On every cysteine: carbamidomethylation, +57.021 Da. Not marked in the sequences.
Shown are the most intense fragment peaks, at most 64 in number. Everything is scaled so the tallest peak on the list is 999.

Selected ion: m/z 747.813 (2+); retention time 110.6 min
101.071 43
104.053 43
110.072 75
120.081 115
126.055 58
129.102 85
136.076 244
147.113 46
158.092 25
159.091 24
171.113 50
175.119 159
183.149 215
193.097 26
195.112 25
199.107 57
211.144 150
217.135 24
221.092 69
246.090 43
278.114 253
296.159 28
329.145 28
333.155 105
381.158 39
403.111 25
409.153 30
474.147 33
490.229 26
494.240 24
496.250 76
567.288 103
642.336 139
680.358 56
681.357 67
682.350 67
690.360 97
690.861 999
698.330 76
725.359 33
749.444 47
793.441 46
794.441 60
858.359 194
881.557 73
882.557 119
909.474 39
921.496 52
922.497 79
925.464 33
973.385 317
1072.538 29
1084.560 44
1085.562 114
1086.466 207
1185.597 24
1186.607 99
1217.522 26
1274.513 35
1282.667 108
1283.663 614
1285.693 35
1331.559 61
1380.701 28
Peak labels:
y1 175.12
y4 496.25
y5 567.29
y6 698.33
y7 858.36
y8 973.39
y9 1086.47
y10 1217.52
y12 1331.56
b2 221.09
b3 278.11
b4 409.15
y1-NH3 158.09
a2 193.10
a4 381.16
GGM internal 246.09
M immonium 104.05
F immonium 120.08
Y immonium 136.08
ID: YGGMLDCMASSFR (high, 99%)
Chemical formula: C62H95N17O20S3
Monoisotopic mass: 1493.6101 Da
Protein match: Solute carrier family 25 member 45 (Slc25a45, Q8CFJ7)
Residues: 239-251
Species: Mus musculus
Order not fixed by the main ion series: S10-F12

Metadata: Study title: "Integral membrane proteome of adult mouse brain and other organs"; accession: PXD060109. Organism of origin: Mus musculus. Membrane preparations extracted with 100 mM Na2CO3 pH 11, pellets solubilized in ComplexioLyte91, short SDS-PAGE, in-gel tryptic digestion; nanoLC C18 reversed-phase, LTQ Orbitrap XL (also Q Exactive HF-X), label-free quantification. Digestion was done with trypsin.